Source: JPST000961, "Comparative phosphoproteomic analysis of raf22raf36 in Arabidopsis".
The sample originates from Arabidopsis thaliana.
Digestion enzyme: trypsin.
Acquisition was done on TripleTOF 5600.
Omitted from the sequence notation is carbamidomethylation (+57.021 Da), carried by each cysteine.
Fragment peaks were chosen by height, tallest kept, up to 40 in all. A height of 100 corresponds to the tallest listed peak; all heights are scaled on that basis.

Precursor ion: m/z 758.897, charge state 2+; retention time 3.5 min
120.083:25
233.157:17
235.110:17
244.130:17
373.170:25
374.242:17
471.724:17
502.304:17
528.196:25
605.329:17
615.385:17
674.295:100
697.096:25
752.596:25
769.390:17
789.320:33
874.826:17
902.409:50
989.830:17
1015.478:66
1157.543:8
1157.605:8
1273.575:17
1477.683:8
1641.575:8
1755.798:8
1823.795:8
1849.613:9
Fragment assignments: 674.295: y6, 789.320: y7 +D, 902.409: y8 +I, 1015.478: y9 +I, 374.242: b3 +LFI, 502.304: b4 +Q, 615.385: b5 +I, 244.130: y2-H2O, 373.170: y3-H2O, 120.083: F immonium
Sequence: LFIQIIDPADEDK
Probability: 0.90
Next best: n/a
Explained intensity: 58% | Bonds covered: 5 of 12 | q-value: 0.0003 | Neutral mass: 1515.779 Da